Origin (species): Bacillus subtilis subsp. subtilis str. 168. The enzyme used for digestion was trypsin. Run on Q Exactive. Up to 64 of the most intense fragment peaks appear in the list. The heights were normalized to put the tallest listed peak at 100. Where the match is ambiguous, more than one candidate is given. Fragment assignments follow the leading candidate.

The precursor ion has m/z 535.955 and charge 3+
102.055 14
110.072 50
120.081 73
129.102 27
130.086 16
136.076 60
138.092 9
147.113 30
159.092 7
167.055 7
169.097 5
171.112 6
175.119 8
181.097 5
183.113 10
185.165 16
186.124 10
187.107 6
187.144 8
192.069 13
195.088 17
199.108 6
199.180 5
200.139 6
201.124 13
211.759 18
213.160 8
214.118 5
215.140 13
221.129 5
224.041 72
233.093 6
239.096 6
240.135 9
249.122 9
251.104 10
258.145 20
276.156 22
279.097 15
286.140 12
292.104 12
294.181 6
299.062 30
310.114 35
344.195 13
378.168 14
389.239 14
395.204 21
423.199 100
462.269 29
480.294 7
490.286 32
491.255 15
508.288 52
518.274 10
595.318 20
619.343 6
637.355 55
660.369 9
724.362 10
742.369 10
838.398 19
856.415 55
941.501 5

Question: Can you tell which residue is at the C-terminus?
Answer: K, that is, lysine.

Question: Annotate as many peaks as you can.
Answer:
y1: 147.113
y2: 294.181
y3^2: 183.113
y4: 462.269
y6: 660.369
b2: 279.097
b3: 378.168
b4: 491.255
y1-H2O: 129.102
y1-NH3: 130.086
y9-H2O: 941.501
a2: 251.104
F immonium: 120.081
Y immonium: 136.076

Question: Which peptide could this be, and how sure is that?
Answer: YDVIVGPTTPTPAFK
Reliability: 98%
Looks chimeric with: EVRIDENIFTLEK (3+, m/z 535.95): y2 276.156, y3 389.239, y4 490.286, y5 637.355, b6 742.369, b7 856.415